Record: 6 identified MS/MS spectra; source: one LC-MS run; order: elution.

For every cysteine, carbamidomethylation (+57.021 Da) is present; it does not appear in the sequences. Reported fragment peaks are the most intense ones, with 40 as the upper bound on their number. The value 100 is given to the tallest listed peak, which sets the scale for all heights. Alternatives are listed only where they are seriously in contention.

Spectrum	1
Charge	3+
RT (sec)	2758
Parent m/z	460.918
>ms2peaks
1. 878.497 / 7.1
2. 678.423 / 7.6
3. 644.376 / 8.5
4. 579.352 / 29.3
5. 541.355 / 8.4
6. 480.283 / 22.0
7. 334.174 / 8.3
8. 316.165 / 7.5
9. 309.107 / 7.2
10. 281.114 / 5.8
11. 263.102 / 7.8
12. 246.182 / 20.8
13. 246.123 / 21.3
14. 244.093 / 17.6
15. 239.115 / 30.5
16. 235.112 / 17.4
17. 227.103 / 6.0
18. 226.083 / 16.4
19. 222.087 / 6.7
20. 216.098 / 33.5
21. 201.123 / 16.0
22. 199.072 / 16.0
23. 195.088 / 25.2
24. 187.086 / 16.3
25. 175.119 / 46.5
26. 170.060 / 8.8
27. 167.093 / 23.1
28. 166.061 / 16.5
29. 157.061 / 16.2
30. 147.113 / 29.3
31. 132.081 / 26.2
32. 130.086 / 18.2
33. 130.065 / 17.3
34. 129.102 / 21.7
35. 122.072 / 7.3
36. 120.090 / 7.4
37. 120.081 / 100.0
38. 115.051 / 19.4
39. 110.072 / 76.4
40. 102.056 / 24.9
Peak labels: 175.12 = y1 +R; 541.36 = y4 +PIR; 239.12 = b2 +TH; 102.06 = immonium E; 110.07 = immonium H; 120.08 = immonium F
Peptide call: THFDIPEPIRR 90%
Bond coverage: 3 of 10

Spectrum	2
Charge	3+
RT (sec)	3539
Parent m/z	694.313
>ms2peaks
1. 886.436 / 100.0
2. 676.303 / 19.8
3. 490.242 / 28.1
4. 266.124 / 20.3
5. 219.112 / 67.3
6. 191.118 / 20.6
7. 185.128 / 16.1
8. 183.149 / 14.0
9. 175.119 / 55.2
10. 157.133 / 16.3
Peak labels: 175.12 = y1 +R; 490.24 = y3 +WE; 676.30 = y5 +AD; 886.44 = y7 +PL; 266.12 = b2 +HQ; 157.13 = internal LA-CO; 185.13 = internal LA
Peptide call: HQPTDESEAAEPLADWER 90%
Bond coverage: 5 of 17

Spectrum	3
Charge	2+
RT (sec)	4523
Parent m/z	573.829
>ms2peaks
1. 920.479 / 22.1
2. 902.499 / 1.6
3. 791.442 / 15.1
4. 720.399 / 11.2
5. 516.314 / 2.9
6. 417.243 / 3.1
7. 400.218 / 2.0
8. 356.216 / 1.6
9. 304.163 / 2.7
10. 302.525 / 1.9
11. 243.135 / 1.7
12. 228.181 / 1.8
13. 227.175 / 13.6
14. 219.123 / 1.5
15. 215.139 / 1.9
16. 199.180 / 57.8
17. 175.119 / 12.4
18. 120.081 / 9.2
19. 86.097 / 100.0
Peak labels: 175.12 = y1 +R; 304.16 = y2 +E; 417.24 = y3 +L; 516.31 = y4 +V; 720.40 = y6 +GF; 791.44 = y7 +A; 920.48 = y8 +E; 227.18 = b2 +LI; 356.22 = b3 +E; 400.22 = y3-NH3; 199.18 = a2; 215.14 = internal IE-CO; 243.14 = internal IE; 86.10 = immonium L/I; 120.08 = immonium F; 228.18 = b2 iso1
Peptide call: LIEAGFVLER 99%
Bond coverage: 7 of 9

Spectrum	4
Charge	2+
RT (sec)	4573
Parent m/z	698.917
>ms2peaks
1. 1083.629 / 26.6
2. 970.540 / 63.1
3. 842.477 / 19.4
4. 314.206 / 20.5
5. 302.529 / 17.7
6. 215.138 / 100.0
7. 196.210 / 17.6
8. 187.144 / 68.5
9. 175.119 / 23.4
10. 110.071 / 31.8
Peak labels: 175.12 = y1 +R; 842.48 = y9; 970.54 = y11 +GA; 1083.63 = y12 +I; 215.14 = b2 +TL; 314.21 = b3 +V; 187.14 = a2
Peptide call: TLVIGAGGQLGAALR 90%
Bond coverage: 5 of 14

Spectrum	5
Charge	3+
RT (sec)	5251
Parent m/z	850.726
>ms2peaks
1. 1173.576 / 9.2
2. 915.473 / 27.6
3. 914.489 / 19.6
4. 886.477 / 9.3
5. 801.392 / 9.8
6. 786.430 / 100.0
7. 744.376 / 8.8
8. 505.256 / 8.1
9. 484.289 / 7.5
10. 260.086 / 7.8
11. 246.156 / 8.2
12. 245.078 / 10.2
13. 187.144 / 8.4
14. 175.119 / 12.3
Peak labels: 175.12 = y1 +R; 246.16 = y2 +A; 505.26 = y4 +QM; 786.43 = y7 +PAL; 915.47 = y8 +E; 484.29 = b4; 744.38 = b6 +ME; 801.39 = b7 +G; 245.08 = internal DE; 260.09 = internal SGD
Peptide call: VRLDMEGLSGDEDSMEPALQMAR 90%
Bond coverage: 8 of 22

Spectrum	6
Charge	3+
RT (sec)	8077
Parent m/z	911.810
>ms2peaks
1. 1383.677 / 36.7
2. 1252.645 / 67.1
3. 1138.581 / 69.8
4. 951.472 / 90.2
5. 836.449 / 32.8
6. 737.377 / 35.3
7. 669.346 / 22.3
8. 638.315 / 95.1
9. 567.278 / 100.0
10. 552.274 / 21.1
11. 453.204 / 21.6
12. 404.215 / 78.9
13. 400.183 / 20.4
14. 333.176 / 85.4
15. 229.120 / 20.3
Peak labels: 333.18 = y3 +GEK; 404.22 = y4 +A; 567.28 = y5 +Y; 638.32 = y6 +A; 737.38 = y7 +V; 836.45 = y8 +V; 951.47 = y9 +D; 1252.65 = y12 +STL; 1383.68 = y13 +M; 229.12 = b2 +LD; 669.35 = b7; 1138.58 = b13; 552.27 = b6-H2O; 400.18 = internal DGQV
Peptide call: LDGQVGVIGNGAGLVMSTLDVVAYAGEK 90%
Bond coverage: 12 of 27

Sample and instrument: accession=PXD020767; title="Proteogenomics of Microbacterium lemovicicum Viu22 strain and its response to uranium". The sample was taken from Microbacterium sp. LEw-1055. Experimental condition: strain: Viu22. Proteins were digested with trypsin. The data come from Q Exactive HF.